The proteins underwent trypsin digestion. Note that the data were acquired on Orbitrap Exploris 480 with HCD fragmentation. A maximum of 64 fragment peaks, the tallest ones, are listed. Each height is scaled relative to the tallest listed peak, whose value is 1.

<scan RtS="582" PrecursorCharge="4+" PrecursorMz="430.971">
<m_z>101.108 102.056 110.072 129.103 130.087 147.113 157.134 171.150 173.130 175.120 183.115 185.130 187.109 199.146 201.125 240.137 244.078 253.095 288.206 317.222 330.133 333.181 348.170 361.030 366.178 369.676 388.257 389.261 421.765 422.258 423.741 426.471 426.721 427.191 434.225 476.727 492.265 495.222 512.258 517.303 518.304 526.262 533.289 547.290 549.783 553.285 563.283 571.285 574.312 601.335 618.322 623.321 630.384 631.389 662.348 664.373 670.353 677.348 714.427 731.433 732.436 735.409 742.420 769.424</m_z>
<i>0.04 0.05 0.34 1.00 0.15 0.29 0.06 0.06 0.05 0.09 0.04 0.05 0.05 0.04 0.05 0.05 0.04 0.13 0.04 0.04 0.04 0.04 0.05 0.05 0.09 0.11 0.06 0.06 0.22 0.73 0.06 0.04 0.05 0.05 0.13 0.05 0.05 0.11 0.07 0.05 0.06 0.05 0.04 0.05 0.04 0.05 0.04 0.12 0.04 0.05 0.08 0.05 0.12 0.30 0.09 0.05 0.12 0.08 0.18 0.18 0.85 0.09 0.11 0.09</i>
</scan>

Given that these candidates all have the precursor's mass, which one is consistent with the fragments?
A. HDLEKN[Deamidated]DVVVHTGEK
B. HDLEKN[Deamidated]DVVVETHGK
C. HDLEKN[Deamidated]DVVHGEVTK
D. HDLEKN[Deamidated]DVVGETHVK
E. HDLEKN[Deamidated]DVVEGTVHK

Choose A, HDLEKN[Deamidated]DVVVHTGEK. Counting the matched b and y ions gives 16 for A, 14 for B, 14 for C, 13 for D and 13 for E.

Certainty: 99%
Fragment annotation: 101.108: immonium K | 102.056: immonium E | 110.072: immonium H | 129.103: y_1-H2O | 130.087: y_1-NH3 | 147.113: y_1 | 253.095: b_2 | 330.133: int N[Deamidated]DV | 333.181: y_3 | 348.170: b_3-H2O | 366.178: b_3 | 369.676: b_6^2+ | 426.471: prec-H2O^4+ | 426.721: prec-NH3^4+ | 427.191: b_7^2+ | 434.225: y_4 | 476.727: b_8^2+ | 492.265: y_9^2+ | 495.222: b_4 | 526.262: b_9^2+ | 549.783: y_10^2+ | 571.285: y_5 | 623.321: b_5 | 670.353: y_6 | 769.424: y_7